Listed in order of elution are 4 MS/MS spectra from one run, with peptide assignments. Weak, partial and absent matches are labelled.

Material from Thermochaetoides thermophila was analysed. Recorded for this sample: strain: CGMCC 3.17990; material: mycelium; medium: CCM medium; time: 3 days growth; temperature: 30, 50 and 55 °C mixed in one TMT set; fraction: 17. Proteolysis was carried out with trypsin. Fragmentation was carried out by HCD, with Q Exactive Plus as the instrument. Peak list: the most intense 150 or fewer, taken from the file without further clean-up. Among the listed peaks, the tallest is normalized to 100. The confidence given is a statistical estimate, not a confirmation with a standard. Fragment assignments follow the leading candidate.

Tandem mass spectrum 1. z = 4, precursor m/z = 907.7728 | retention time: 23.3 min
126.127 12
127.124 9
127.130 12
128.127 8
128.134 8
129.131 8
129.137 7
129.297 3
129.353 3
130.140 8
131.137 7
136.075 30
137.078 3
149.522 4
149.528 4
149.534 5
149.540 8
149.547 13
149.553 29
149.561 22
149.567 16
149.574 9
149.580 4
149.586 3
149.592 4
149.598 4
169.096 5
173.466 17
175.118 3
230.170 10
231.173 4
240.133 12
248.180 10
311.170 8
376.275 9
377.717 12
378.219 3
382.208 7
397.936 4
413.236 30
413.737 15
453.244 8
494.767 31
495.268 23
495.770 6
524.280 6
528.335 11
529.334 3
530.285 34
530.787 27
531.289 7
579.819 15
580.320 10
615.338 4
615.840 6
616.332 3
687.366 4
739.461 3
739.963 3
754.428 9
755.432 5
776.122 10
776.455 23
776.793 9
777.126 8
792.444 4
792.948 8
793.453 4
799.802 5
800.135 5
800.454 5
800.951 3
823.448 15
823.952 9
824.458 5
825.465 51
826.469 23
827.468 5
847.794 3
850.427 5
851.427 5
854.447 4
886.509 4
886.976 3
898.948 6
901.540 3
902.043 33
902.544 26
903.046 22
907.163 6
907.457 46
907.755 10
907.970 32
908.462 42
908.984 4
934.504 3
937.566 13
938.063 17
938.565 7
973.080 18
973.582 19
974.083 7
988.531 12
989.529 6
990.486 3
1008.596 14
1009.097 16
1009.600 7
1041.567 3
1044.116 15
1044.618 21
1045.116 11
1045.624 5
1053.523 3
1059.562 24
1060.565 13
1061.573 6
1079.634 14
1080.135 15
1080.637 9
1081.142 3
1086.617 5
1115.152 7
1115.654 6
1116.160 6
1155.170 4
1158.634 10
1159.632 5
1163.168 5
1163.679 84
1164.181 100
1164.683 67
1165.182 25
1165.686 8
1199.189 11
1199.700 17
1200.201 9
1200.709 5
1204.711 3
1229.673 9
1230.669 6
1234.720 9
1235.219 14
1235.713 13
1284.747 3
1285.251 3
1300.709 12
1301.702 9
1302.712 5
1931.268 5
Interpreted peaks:
- y_1, 376.275
- y_6++, 739.461
- y_9++, 902.043
- y_10++, 937.566
- y_11++, 973.080
- y_12++, 1008.596
- y_13++, 1044.116
- y_14++, 1079.634
- y_15++, 1115.152
- y_16++, 1163.679
- y_16+++, 776.122
- y_17++, 1199.189
- y_17+++, 799.802
- y_18++, 1234.720
- b_3, 528.335
- b_5, 754.428
- b_6, 825.465
- b_7, 988.531
- b_8, 1059.562
- b_9, 1158.634
- b_10, 1229.673
- b_11, 1300.709
- y_16-NH3++, 1155.170
- int. AP, 169.096
- int. AAP, 240.133
- int. AAPA, 311.170
- int. PAAAA, 382.208
- int. PAAAAA, 453.244
- Y immonium, 136.075
- tag ion, 230.170
- reporter ion, 126.127
- reporter ion, 127.124
- reporter ion, 127.130
- reporter ion, 128.127
- reporter ion, 128.134
- reporter ion, 129.131
- reporter ion, 129.137
- reporter ion, 130.140
- reporter ion, 131.137
- Y immonium iso1, 137.078
- tag ion iso1, 231.173
- b_3 iso1, 529.334
- y_6++ iso1, 739.963
- b_5 iso1, 755.432
- y_16+++ iso1, 776.455
- y_16+++ iso2, 776.793
- y_16+++ iso3, 777.126
- y_17+++ iso1, 800.135
- b_6 iso1, 826.469
- b_6 iso2, 827.468
- y_9++ iso1, 902.544
- y_9++ iso2, 903.046
- y_10++ iso1, 938.063
- y_10++ iso2, 938.565
- y_11++ iso1, 973.582
- y_11++ iso2, 974.083
- b_7 iso1, 989.529
- y_12++ iso1, 1009.097
- y_12++ iso2, 1009.600
- y_13++ iso1, 1044.618
- y_13++ iso2, 1045.116
- y_13++ iso3, 1045.624
- b_8 iso1, 1060.565
- b_8 iso2, 1061.573
- y_14++ iso1, 1080.135
- y_14++ iso2, 1080.637
- y_14++ iso3, 1081.142
- y_15++ iso1, 1115.654
- y_15++ iso2, 1116.160
- b_9 iso1, 1159.632
- y_16++ iso1, 1164.181
- y_16++ iso2, 1164.683
- y_16++ iso3, 1165.182
- y_17++ iso1, 1199.700
- y_17++ iso2, 1200.201
- y_17++ iso3, 1200.709
- b_10 iso1, 1230.669
- y_18++ iso1, 1235.219
- y_18++ iso2, 1235.713
- b_11 iso1, 1301.702
- b_11 iso2, 1302.712
Hits:
#1 (+229.16)-IANPEAYAVAAPAAAAAAPVEEK(+229.16)K(+229.16)EEK(+229.16) selected as M+2 - 0.99
Calculated monoisotopic mass: 3625.0538 Da; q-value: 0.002; Species: Chaetomium thermophilum

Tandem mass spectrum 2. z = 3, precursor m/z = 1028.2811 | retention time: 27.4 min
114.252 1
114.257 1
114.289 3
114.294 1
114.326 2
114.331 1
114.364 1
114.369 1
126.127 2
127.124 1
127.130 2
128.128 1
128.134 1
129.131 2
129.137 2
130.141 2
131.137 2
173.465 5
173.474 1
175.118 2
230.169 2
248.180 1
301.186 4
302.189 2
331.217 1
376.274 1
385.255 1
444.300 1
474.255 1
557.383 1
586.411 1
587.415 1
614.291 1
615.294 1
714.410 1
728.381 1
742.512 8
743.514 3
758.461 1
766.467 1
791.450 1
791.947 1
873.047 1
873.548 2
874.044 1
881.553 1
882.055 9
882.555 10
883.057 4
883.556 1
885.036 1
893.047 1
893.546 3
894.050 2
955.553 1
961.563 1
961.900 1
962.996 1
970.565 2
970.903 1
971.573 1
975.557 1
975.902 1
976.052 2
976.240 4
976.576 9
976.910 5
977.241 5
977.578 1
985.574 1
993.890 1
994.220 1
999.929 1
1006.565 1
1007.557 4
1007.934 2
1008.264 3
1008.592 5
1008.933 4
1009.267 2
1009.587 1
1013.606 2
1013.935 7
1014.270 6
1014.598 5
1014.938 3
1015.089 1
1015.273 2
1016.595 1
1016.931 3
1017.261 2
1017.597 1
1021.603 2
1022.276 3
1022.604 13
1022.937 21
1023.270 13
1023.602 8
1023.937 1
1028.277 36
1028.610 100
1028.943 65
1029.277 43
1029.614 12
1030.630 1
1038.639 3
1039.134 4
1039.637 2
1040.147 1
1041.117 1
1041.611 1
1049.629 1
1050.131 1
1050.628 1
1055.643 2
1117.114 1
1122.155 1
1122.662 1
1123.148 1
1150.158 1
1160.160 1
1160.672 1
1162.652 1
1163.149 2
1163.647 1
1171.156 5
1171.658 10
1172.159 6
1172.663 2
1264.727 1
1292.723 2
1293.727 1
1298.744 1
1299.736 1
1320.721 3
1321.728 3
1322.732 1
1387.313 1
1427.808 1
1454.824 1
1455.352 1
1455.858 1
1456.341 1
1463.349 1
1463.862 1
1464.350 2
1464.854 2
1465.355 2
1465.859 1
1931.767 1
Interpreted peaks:
- y_1, 175.118
- y_3, 385.255
- y_4, 742.512
- y_7, 1055.643
- y_11++, 882.055
- y_14++, 1038.639
- b_1, 331.217
- b_2, 444.300
- b_3, 557.383
- b_7, 1007.557
- b_10, 1320.721
- b_17++, 1171.156
- y_11-H2O++, 873.047
- y_11-NH3++, 873.548
- b_17-NH3++, 1162.652
- a_10, 1292.723
- p-H2O+++, 1022.276
- p-NH3+++, 1022.604
- p+++, 1028.277
- tag ion, 230.169
- reporter ion, 126.127
- reporter ion, 127.124
- reporter ion, 127.130
- reporter ion, 128.128
- reporter ion, 128.134
- reporter ion, 129.131
- reporter ion, 129.137
- reporter ion, 130.141
- reporter ion, 131.137
- y_4 iso1, 743.514
- y_11-NH3++ iso1, 874.044
- y_11++ iso1, 882.555
- y_11++ iso2, 883.057
- y_11++ iso3, 883.556
- p-NH3+++ iso1, 1022.937
- p-NH3+++ iso2, 1023.270
- p-NH3+++ iso3, 1023.602
- p+++ iso1, 1028.610
- p+++ iso2, 1028.943
- p+++ iso3, 1029.277
- y_14++ iso1, 1039.134
- y_14++ iso2, 1039.637
- y_14++ iso3, 1040.147
- b_17-NH3++ iso1, 1163.149
- b_17-NH3++ iso2, 1163.647
- b_17++ iso1, 1171.658
- b_17++ iso2, 1172.159
- b_17++ iso3, 1172.663
- a_10 iso1, 1293.727
- b_10 iso1, 1321.728
- b_10 iso2, 1322.732
Hits:
#1 (+229.16)-TLLEAIDAIEPPK(+229.16)RPTDK(+229.16)PLR + a sodium ion in place of a proton (+21.982 Da) (site open) - 0.90
Species: Chaetomium thermophilum

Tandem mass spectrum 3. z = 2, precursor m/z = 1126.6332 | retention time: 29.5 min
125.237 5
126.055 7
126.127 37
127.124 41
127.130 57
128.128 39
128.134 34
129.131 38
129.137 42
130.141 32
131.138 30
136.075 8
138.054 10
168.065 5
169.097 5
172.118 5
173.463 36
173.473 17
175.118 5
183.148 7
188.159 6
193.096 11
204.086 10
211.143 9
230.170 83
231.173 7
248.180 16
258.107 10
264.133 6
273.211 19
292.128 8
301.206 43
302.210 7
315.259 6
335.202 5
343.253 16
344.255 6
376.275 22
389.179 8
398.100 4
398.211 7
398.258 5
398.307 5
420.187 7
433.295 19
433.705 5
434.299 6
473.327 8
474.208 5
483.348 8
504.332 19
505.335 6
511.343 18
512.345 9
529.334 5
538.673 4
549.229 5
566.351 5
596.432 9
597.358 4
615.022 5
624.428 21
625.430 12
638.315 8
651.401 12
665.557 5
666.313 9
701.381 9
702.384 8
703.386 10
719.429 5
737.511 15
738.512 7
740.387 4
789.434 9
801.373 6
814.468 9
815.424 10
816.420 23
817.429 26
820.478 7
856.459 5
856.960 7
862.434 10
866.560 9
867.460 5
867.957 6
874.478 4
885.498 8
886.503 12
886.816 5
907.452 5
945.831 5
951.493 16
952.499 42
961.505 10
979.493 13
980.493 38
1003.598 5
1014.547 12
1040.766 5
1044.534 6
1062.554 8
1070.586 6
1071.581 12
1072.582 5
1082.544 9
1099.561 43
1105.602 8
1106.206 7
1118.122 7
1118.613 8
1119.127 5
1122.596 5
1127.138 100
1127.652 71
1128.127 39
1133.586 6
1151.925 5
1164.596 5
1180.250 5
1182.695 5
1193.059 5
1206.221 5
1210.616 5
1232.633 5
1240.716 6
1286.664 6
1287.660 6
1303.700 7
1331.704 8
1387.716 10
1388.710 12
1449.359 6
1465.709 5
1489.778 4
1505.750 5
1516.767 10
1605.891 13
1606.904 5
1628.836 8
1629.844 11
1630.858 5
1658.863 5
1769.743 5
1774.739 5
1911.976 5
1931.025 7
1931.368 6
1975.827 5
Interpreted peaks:
- y_1, 376.275
- y_2, 433.295
- y_3, 504.332
- y_4, 651.401
- y_5, 814.468
- y_6, 885.498
- y_9, 1070.586
- y_11, 1286.664
- y_12, 1387.716
- y_14, 1628.836
- b_1, 301.206
- b_2, 398.258
- b_3, 511.343
- b_4, 624.428
- b_5, 737.511
- b_9, 1182.695
- a_1, 273.211
- a_3, 483.348
- a_4, 596.432
- p-NH3++, 1118.122
- Y immonium, 136.075
- tag ion, 230.170
- reporter ion, 126.127
- reporter ion, 127.124
- reporter ion, 127.130
- reporter ion, 128.128
- reporter ion, 128.134
- reporter ion, 129.131
- reporter ion, 129.137
- reporter ion, 130.141
- reporter ion, 131.138
- tag ion iso1, 231.173
- b_1 iso1, 302.210
- y_2 iso1, 434.299
- y_3 iso1, 505.335
- b_3 iso1, 512.345
- b_4 iso1, 625.430
- b_5 iso1, 738.512
- y_11 iso1, 1287.660
- y_12 iso1, 1388.710
- y_14 iso1, 1629.844
- y_14 iso2, 1630.858
Hits:
#1 (+229.16)-APIILQTSQ(+0.98)GGAAYFAGK(+229.16) - 0.75
#2 (+229.16)-APIILQ(+0.98)TSQGGAAYFAGK(+229.16) - 0.20
Species: Chaetomium thermophilum

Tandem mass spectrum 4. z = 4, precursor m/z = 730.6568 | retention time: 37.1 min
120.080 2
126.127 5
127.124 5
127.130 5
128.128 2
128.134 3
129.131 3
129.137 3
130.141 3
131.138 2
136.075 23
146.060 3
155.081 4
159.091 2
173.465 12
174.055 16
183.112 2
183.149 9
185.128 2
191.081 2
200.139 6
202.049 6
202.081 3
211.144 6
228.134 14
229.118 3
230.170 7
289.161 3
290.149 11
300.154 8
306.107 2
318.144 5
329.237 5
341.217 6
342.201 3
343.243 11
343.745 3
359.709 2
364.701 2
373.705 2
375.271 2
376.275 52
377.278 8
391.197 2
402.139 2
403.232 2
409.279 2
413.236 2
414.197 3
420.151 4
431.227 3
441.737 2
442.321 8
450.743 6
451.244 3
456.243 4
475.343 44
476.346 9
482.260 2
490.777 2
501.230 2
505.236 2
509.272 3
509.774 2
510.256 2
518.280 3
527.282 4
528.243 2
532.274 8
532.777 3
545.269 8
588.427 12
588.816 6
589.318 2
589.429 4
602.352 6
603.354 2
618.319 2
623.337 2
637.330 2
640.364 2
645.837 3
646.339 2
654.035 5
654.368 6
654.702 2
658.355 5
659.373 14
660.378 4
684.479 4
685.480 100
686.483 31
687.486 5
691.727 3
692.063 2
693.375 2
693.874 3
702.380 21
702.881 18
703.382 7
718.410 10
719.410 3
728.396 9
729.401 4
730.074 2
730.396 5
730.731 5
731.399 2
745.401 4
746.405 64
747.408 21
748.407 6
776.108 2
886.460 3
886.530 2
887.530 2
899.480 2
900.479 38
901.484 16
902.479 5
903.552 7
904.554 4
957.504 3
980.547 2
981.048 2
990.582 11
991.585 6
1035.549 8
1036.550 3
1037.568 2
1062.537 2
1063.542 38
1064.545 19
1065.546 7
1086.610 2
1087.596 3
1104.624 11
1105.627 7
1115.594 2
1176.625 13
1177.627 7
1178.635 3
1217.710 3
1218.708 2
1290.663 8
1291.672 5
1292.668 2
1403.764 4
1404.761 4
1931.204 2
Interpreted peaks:
- y_1, 376.275
- y_2, 475.343
- y_3, 588.427
- y_4, 685.480
- y_4++, 343.243
- y_5, 903.552
- y_6, 990.582
- y_7, 1104.624
- y_8, 1217.710
- y_17++, 1087.596
- b_1, 329.237
- b_2, 442.321
- b_3, 602.352
- b_4, 659.373
- b_5, 746.405
- b_7, 900.479
- b_8, 1063.542
- b_9, 1176.625
- b_10, 1290.663
- b_11, 1403.764
- y_5-NH3, 886.530
- y_7-H2O, 1086.610
- y_10-NH3++, 693.874
- b_5-H2O, 728.396
- a_5, 718.410
- a_8, 1035.549
- int. PG, 155.081
- int. PL-CO, 183.149
- int. AL, 185.128
- int. IN-CO, 200.139
- int. NS, 202.081
- int. PL, 211.144
- int. IN, 228.134
- int. LD, 229.118
- int. LDA, 300.154
- int. SW(+31.99), 306.107
- int. PGY, 318.144
- int. INL, 341.217
- int. LLD, 342.201
- int. YIN, 391.197
- int. NSW(+31.99)-H2O, 402.139
- int. LLDA, 413.236
- int. DALN, 414.197
- int. NSW(+31.99), 420.151
- int. PGYI, 431.227
- int. NLLD, 456.243
- int. PGYIN, 545.269
- int. PGYINL, 658.355
- Y immonium, 136.075
- W immonium, 159.091
- tag ion, 230.170
- reporter ion, 126.127
- reporter ion, 127.124
- reporter ion, 127.130
- reporter ion, 128.128
- reporter ion, 128.134
- reporter ion, 129.131
- reporter ion, 129.137
- reporter ion, 130.141
- reporter ion, 131.138
- y_4++ iso1, 343.745
- y_1 iso1, 377.278
- y_2 iso1, 476.346
- y_3 iso1, 589.429
- b_3 iso1, 603.354
- b_4 iso1, 660.378
- y_4 iso1, 686.483
- y_4 iso2, 687.486
- a_5 iso1, 719.410
- b_5-H2O iso1, 729.401
- b_5 iso1, 747.408
- b_5 iso2, 748.407
- y_5-NH3 iso1, 887.530
- b_7 iso1, 901.484
- b_7 iso2, 902.479
- y_5 iso1, 904.554
- y_6 iso1, 991.585
- a_8 iso1, 1036.550
- b_8 iso1, 1064.545
- b_8 iso2, 1065.546
- y_7 iso1, 1105.627
- b_9 iso1, 1177.627
- b_9 iso2, 1178.635
- y_8 iso1, 1218.708
- b_10 iso1, 1291.672
- b_10 iso2, 1292.668
- b_11 iso1, 1404.761
Hits:
#1 (+229.16)-VLC(+57.02)GSPGYINLLDALNSW(+31.99)PLVK(+229.16) - 0.90
Calculated monoisotopic mass: 2918.5981 Da; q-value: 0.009; Species: Chaetomium thermophilum